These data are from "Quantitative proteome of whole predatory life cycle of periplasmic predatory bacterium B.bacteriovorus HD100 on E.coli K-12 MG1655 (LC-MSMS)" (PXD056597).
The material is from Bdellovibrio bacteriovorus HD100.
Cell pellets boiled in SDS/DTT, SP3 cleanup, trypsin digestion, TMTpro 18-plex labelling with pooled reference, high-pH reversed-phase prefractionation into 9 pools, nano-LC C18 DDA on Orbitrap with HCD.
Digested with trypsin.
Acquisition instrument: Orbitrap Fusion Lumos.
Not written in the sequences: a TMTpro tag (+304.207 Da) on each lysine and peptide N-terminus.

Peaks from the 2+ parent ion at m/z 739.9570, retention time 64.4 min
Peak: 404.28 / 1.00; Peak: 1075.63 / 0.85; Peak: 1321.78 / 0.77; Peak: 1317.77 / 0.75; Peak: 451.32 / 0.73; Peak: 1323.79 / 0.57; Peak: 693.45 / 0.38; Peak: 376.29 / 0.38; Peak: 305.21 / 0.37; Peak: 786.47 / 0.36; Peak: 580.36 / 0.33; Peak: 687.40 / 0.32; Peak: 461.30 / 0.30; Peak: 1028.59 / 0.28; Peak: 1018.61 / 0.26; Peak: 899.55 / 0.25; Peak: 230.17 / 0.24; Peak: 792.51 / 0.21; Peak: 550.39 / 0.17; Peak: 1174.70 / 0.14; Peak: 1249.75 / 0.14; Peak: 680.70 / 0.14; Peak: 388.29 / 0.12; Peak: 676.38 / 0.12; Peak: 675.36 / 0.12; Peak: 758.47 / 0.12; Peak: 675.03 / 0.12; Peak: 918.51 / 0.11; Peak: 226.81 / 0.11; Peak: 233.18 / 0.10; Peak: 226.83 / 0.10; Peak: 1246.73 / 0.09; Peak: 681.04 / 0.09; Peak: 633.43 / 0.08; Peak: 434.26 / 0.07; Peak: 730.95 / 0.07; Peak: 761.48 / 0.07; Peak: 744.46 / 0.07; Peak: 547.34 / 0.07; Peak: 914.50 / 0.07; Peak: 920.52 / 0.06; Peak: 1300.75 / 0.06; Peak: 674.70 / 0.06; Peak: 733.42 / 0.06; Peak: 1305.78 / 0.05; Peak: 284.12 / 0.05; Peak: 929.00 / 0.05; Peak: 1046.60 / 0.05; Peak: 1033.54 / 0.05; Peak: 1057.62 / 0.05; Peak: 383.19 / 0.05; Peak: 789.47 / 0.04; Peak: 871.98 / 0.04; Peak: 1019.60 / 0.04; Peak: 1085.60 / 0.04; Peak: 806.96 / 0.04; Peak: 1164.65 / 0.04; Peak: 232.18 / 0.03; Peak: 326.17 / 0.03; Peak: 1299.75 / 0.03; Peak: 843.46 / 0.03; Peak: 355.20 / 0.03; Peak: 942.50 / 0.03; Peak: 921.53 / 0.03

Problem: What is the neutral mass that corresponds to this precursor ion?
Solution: In daltons, 1477.899, from (m/z − 1.00728) × 2.

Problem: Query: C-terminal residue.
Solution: K (lysine).

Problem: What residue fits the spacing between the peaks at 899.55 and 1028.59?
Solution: With a residue mass of 129.04, glutamate (E) matches the gap of 129.04.

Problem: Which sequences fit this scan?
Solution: VGPEVLEK (prob. 0.99)

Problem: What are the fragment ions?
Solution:
  284.12 GPE internal
  305.21 whole tag
  326.17 PEV internal
  376.29 a1+
  383.19 GPEV internal
  404.28 b1+
  451.32 y1+
  461.30 b2+
  580.36 y2+
  687.40 b4+
  693.45 y3+
  730.95 parent-H2O++
  758.47 a5+
  786.47 b5+
  792.51 y4+
  899.55 b6+
  1018.61 y6+
  1028.59 b7+
  1057.62 y7-H2O+
  1075.63 y7+

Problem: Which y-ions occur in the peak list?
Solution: y1, y2, y3, y4, y6 and y7.

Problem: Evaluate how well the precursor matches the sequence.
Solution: The expected m/z is 739.9573, making the error -0.5 ppm.

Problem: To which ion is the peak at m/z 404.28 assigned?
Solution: mz=404.28; ion=b1+; description=the first residue (V), charge 1+